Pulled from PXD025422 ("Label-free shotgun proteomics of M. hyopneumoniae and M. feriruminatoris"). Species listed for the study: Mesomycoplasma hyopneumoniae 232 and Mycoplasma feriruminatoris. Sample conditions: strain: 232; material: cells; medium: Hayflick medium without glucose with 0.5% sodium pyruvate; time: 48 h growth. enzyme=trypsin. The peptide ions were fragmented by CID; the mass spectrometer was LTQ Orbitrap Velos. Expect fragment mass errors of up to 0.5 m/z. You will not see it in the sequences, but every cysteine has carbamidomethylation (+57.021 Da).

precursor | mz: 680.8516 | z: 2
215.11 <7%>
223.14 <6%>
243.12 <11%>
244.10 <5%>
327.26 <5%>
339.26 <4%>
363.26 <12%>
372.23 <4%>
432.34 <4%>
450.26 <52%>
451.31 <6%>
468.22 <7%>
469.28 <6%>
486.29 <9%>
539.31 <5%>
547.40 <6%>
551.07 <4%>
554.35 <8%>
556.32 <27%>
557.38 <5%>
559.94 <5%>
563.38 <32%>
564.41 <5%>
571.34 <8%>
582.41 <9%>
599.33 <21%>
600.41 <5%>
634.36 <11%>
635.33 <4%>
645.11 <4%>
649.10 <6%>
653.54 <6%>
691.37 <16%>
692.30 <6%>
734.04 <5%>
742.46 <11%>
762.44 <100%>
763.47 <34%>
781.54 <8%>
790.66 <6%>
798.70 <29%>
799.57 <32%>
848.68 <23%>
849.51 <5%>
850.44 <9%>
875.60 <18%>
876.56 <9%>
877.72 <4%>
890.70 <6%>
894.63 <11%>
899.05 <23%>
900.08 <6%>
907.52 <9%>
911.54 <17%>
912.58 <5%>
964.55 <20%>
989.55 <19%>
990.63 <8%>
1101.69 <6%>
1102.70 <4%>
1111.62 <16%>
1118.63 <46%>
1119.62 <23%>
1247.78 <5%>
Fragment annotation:
| m/z | ion |
|---|---|
| 762.44 | y7 |
| 450.26 | y4 |
| 1118.63 | y10 |
| 763.47 | y7 13C |
| 563.38 | y5 |
| 1119.62 | y10 13C |
| 599.33 | b5 |
| 989.55 | y9 |
| 875.60 | y8 |
| 911.54 | b8 |
| 691.37 | y6 |
| 363.26 | y3 |
| 243.12 | b2 |
| 486.29 | b4 |
| 582.41 | b5-17 |
| 876.56 | y8 13C |
| 990.63 | y9 13C |
| 571.34 | a5 |
| 468.22 | b4-18 |
| 215.11 | a2 |
| 692.30 | y6 13C |
| 451.31 | y4 13C |
| 912.58 | b8 13C |
| 1247.78 | y11 |
| 559.94 | y10^2 |
| 564.41 | y5 13C |
| 600.41 | b5 13C |
| 372.23 | b3 |
| 432.34 | y4-18 |
Peptide: IEENLAQISTDK (confidence 0.99)
Modified residues: none
Calculated monoisotopic mass: 1359.6882 Da
Precursor mass error: +0.3 ppm
Matched intensity: 59%
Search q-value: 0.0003
Taxon: Mesomycoplasma hyopneumoniae